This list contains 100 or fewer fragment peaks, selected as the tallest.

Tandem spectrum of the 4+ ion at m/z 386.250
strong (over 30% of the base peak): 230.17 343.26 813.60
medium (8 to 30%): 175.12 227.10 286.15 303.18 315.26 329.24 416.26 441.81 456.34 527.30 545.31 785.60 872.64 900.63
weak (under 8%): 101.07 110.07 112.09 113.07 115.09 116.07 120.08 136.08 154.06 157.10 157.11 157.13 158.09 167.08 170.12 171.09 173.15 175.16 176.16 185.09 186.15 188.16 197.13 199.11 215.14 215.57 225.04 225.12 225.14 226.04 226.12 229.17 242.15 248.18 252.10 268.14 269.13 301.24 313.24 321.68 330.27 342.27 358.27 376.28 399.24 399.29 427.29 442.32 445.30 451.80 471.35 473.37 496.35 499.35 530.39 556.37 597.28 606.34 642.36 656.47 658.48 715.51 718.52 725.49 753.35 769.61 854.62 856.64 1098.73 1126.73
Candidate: (+229.16)-ILK(+229.16)SPEIQR (prob. 99%)
Chemical formula: C64[13C]8H126N16[15N]2O18
Intensity explained: 76%
Backbone bonds with an ion: 8 of 8
Protein match: Large ribosomal subunit protein uL4 (RPL4, P36578)
Protein's organism: Homo sapiens
Order not fixed by the main ion series: none
Assigned peaks: 230.17 whole tag | 813.60 b3 | 343.26 b1 | 872.64 a4 | 175.12 y1 | 785.60 a3 | 416.26 y3 | 900.63 b4 | 315.26 a1 | 303.18 y2 | 286.15 y2-17 | 441.81 b4-18^2 | 456.34 b2 | 527.30 y4-18 | 227.10 PE internal | 545.31 y4 | 199.11 PE-28 internal | 158.09 y1-17 | 1098.73 a6 | 642.36 y5 | 427.29 K(+229.16)S-18 internal | 242.15 IQ internal | 101.07 Q immonium | 112.09 R-17 immonium | 157.10 SP-28 internal | 471.35 LK(+229.16) internal | 157.11 y1-18 | 1126.73 b6 | 185.09 SP internal | 321.68 y5^2 | 399.24 y3-17 | 445.30 K(+229.16)S internal | 499.35 b5^2 | 167.08 SP-18 internal

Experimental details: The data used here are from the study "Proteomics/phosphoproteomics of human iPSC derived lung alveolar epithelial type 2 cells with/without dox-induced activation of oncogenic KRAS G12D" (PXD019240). In terms of species, the sample is from Homo sapiens. Conditions of this sample: strain: iPSC line with NKX2-1 GFP and SFTPC tdTomato reporters; material: iPSC-derived alveolar epithelial type 2 cells; genotype: doxycycline-inducible KRAS G12D in AAVS1; extract: whole proteome; tmt mix: doxycycline vs vehicle. Digested with trypsin. Analysis was carried out on Q Exactive HF-X. Fragments with a clear isotope pattern were recalculated as singly charged ions.